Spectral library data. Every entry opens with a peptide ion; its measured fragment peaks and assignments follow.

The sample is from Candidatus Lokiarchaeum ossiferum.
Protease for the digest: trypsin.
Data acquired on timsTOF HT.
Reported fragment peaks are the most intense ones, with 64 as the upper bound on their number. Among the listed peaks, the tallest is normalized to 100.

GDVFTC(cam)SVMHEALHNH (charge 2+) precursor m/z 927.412
(207.082 8)
(270.114 14)
(304.171 8)
(391.195 9)
(407.172 12)
(407.182 16) y3
(454.247 7)
(490.187 7)
(503.224 9)
(520.244 34) b5
(520.260 9) y4
(573.242 8)
(576.235 10)
(581.207 8)
(589.265 7)
(591.304 8) y5
(594.245 7)
(649.319 10)
(653.288 7)
(664.267 8)
(668.287 10)
(693.311 10)
(695.806 8)
(703.322 8) y6-NH3
(709.793 9) y12-NH3^2+
(716.298 12)
(716.889 9)
(718.314 9) y12^2+
(720.336 11) y6
(767.293 8) b7
(785.837 8)
(791.840 8)
(791.850 20) y13^2+
(792.341 15)
(793.330 12)
(841.391 12) y14^2+
(841.880 29)
(843.886 13)
(849.876 20) b15^2+
(851.356 10)
(853.315 7)
(858.398 13)
(858.887 23)
(860.875 8)
(867.386 7)
(889.390 8)
(900.877 7)
(904.401 15)
(904.437 7)
(918.397 28) precursor-H2O^2+
(918.902 100) precursor-NH3^2+
(919.375 8)
(920.374 8)
(980.403 8)
(988.440 58) y8
(999.417 7)
(1029.452 11)
(1037.502 7)
(1134.454 12) b10
(1176.542 12)
(1266.502 8)
(1334.581 8) y11
(1435.603 9) y12
(1436.635 7)
ID confidence: very strong